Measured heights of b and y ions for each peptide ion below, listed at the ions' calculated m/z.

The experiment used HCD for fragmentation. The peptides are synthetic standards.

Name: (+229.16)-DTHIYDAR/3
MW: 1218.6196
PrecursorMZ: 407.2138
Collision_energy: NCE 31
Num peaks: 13
175.119 130 y1
246.156 999 y2
292.156 250 b3(2+)
345.197 260 b1
348.698 20 b4(2+)
361.183 120 y3
387.698 40 y6(2+)
438.222 10 y7(2+)
446.245 330 b2
487.743 70 b6(2+)
524.246 450 y4
583.304 470 b3
637.330 290 y5

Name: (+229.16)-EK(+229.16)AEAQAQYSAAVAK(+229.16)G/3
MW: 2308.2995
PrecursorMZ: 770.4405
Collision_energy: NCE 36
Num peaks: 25
359.213 50 b1
394.258 50 b3(2+)
433.297 280 y2
458.779 300 b4(2+)
494.297 240 b5(2+)
504.334 569 y3
558.327 999 b6(2+)
593.845 579 b7(2+)
603.403 290 y4
657.875 649 b8(2+)
674.440 290 y5
739.406 210 b9(2+)
745.477 200 y6
761.907 40 y13(2+)
782.922 110 b10(2+)
818.441 80 b11(2+)
832.509 330 y7
853.959 60 b12(2+)
916.550 80 b4
987.588 100 b5
995.572 130 y8
1115.646 110 b6
1123.631 50 y9
1186.683 40 b7
1314.742 40 b8

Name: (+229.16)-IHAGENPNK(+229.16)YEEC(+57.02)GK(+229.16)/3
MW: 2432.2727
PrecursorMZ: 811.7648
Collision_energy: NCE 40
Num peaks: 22
343.254 999 b1
376.276 480 y1
426.232 50 b6(2+)
433.297 360 y2
480.313 779 b2
551.350 300 b3
593.328 410 y3
608.372 160 b4
710.409 120 b9(2+)
722.370 330 y4
737.414 290 b5
743.392 70 y8(2+)
791.919 400 y9(2+)
848.940 130 y10(2+)
851.457 669 b6
941.972 230 y12(2+)
977.491 200 y13(2+)
1014.476 440 y6
1029.509 70 b14(2+)
1046.020 190 y14(2+)
1062.553 110 b8
1582.830 110 y9

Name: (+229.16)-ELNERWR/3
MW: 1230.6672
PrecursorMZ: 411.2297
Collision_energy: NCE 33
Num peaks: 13
175.119 529 y1
259.153 410 y3(2+)
323.675 80 y4(2+)
359.213 999 b1
361.198 619 y2
380.696 50 y5(2+)
436.245 470 b5(2+)
437.238 609 y6(2+)
472.297 539 b2
517.299 50 y3
586.340 360 b3
715.382 170 b4
873.469 20 y6

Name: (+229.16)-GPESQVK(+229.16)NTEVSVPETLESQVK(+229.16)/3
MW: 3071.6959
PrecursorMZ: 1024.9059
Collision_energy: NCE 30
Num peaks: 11
376.276 200 y1
475.344 100 y2
630.356 200 y9(2+)
690.435 200 y4
764.922 200 b10(2+)
814.456 300 b11(2+)
857.972 500 b12(2+)
907.507 999 b13(2+)
1192.141 100 b18(2+)
1259.704 999 y9
1445.805 100 y11

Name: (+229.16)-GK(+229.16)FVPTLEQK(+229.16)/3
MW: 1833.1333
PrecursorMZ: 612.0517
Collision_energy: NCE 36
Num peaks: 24
287.192 20 b1
322.728 80 b2(2+)
376.276 240 y1
396.263 549 b3(2+)
445.797 999 b4(2+)
472.784 80 y6(2+)
494.323 30 b5(2+)
504.334 270 y2
544.847 270 b6(2+)
601.389 120 b7(2+)
633.377 300 y3
644.450 70 b2
665.910 160 b8(2+)
729.940 50 b9(2+)
746.461 210 y4
791.518 160 b3
847.509 140 y5
890.586 200 b4
944.561 819 y6
1043.630 50 y7
1088.687 40 b6
1190.698 30 y8
1201.771 20 b7
1330.813 40 b8

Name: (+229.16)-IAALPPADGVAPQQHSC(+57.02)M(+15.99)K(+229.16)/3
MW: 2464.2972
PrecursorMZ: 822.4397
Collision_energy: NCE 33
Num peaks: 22
343.254 140 b1
376.276 120 y1
414.291 110 b2
454.220 70 y5(2+)
485.328 440 b3
582.279 20 y7(2+)
598.413 999 b4
630.805 390 y8(2+)
666.324 120 y9(2+)
683.342 50 y3
695.465 40 b5
744.368 40 y11(2+)
770.374 150 y4
863.555 20 b7
907.433 90 y5
934.453 140 y15(2+)
978.582 70 b8
1035.604 100 b9
1134.672 70 b10
1205.709 100 b11
1260.603 70 y8
1487.730 20 y11

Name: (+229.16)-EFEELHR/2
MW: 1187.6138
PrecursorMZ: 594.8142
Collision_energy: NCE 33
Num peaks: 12
175.119 999 y1
312.178 80 y2
359.213 240 b1
425.262 320 y3
507.758 130 b6(2+)
554.305 170 y4
635.324 190 b3
683.347 40 y5
764.366 410 b4
830.416 140 y6
877.450 330 b5
1014.509 190 b6

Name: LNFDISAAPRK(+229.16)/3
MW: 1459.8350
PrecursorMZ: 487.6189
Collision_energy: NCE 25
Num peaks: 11
228.134 210 b2
350.737 20 y4(2+)
375.203 20 b3
376.276 10 y1
386.256 40 y5(2+)
429.772 320 y6(2+)
486.314 370 y7(2+)
490.230 10 b4
543.827 390 y8(2+)
617.361 999 y9(2+)
674.383 380 y10(2+)

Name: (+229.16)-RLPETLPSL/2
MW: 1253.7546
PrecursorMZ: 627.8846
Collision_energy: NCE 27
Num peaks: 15
219.134 70 y2
316.187 999 y3
363.229 100 b4(2+)
386.271 50 b1
413.753 90 b5(2+)
429.271 40 y4
470.295 509 b6(2+)
499.355 60 b2
518.821 270 b7(2+)
562.337 330 b8(2+)
725.451 30 b4
756.414 20 y7
826.498 60 b5
869.498 10 y8
939.582 450 b6

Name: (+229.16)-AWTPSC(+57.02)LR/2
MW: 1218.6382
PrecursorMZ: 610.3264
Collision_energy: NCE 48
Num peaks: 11
175.119 849 y1
288.203 160 y2
301.207 999 b1
448.234 60 y3
487.287 430 b2
535.266 30 y4
588.334 420 b3
632.318 160 y5
733.366 20 y6
772.419 40 b5
919.445 30 y7